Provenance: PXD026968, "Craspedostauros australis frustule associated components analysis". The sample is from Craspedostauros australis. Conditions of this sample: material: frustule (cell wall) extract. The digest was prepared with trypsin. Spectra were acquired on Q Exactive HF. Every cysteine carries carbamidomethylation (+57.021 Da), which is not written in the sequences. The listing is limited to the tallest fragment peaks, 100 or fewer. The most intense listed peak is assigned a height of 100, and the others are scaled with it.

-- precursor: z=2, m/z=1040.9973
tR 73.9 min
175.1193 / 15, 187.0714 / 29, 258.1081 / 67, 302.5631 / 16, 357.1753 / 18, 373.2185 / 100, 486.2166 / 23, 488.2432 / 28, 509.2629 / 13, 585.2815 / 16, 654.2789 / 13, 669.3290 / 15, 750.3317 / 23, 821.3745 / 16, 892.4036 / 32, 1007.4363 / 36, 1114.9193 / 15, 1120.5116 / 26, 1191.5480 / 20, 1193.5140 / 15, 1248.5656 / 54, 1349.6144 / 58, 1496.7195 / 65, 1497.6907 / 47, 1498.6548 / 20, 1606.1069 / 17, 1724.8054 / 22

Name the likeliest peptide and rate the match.
1. DAAVDLFTGALDAAFDDPTR (99%)

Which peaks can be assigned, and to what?
* 175.1193 = y1 +R
* 373.2185 = y3 +PT
* 488.2432 = y4 +D
* 750.3317 = y6 +FD
* 821.3745 = y7 +A
* 892.4036 = y8 +A
* 1007.4363 = y9 +D
* 1120.5116 = y10 +L
* 1191.5480 = y11 +A
* 1248.5656 = y12 +G
* 1349.6144 = y13 +T
* 1496.7195 = y14 +F
* 1724.8054 = y16 +DL
* 187.0714 = b2 +DA
* 258.1081 = b3 +A
* 357.1753 = b4 +V
* 585.2815 = b6 +DL